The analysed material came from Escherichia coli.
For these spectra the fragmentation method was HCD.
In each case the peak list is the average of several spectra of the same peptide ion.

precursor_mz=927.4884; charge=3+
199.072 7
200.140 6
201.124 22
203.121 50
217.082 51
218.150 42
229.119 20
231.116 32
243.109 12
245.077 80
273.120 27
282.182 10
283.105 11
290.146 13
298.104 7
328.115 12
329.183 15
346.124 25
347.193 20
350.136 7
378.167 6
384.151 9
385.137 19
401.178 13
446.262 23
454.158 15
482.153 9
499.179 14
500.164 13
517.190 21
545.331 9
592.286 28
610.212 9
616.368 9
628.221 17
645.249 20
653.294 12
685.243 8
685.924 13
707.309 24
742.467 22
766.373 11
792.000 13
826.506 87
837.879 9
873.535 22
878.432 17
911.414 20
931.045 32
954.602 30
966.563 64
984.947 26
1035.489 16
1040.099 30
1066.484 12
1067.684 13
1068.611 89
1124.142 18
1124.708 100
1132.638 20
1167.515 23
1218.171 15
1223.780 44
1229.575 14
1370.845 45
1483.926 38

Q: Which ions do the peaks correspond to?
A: 218.150 -> y2; 347.193 -> y3; 446.262 -> y4; 545.331 -> y5; 616.368 -> y6; 826.506 -> y8; 954.602 -> y9; 1067.684 -> y10; 1124.708 -> y11; 1223.780 -> y12; 1370.845 -> y13; 685.924 -> y13 2+; 1483.926 -> y14; 742.467 -> y14 2+; 792.000 -> y15 2+; 873.535 -> y16 2+; 931.045 -> y17 2+; 966.563 -> y18 2+; 1040.099 -> y19 2+; 1068.611 -> y20 2+; 1132.638 -> y21 2+; 1218.171 -> y23 2+; 245.077 -> b2; 346.124 -> b3; 517.190 -> b5; 645.249 -> b6; 200.140 -> y2-H2O; 201.124 -> y2-NH3; 329.183 -> y3-H2O; 328.115 -> b3-H2O; 385.137 -> b4-H2O; 499.179 -> b5-H2O; 500.164 -> b5-NH3; 628.221 -> b6-NH3; 685.243 -> b7-NH3; 217.082 -> a2; 229.119 -> VE internal; 243.109 -> NQ internal; 273.120 -> TGN internal; 282.182 -> PIA internal; 350.136 -> ADY internal; 378.167 -> DYV internal; 401.178 -> TGNQ internal

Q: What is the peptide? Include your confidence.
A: DETGNQGFADYVLFVGLKPIAVVEAK
Posterior probability: 99%